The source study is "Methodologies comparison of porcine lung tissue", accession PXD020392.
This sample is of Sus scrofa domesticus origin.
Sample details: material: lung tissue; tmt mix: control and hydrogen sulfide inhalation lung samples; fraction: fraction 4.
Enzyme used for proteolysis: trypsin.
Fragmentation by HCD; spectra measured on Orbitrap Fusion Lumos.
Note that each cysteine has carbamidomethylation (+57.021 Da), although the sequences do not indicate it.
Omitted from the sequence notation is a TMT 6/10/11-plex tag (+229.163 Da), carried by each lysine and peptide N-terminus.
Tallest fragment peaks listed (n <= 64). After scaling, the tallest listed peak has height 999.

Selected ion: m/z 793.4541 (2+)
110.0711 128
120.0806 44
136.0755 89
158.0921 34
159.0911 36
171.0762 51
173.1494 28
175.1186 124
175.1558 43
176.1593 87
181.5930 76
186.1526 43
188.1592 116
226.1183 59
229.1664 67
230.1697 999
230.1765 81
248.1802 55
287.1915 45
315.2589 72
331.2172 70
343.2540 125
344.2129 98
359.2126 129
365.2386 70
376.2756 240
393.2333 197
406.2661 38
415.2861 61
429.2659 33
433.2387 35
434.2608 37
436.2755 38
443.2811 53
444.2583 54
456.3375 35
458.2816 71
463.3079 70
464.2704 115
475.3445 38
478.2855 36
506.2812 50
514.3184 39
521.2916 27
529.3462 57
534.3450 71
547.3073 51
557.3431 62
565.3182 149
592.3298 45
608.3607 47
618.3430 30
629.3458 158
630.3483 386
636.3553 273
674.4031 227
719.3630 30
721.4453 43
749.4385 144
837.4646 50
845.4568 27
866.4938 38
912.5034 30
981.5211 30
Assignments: 230.1697 is cleaved tag, 636.3553 is b4, 376.2756 is y1, 674.4031 is y5, 393.2333 is b1, 565.3182 is b3, 749.4385 is b5, 464.2704 is b2, 136.0755 is imm(Y), 534.3450 is y3, 365.2386 is a1, 463.3079 is y2, 547.3073 is b3-H2O, 837.4646 is y6, 608.3607 is a4, 721.4453 is a5, 436.2755 is a2, 912.5034 is b6, 981.5211 is b7, 618.3430 is b4-H2O
Peptide matches:
- YATALYS[Dehydrated]AASK (prob. 0.90)
Modified residues: dehydration on S7
Chemical formula: C68[13C]8H118N14[15N]2O20
Precursor error: +1.2 ppm
Bonds covered: 10 of 10
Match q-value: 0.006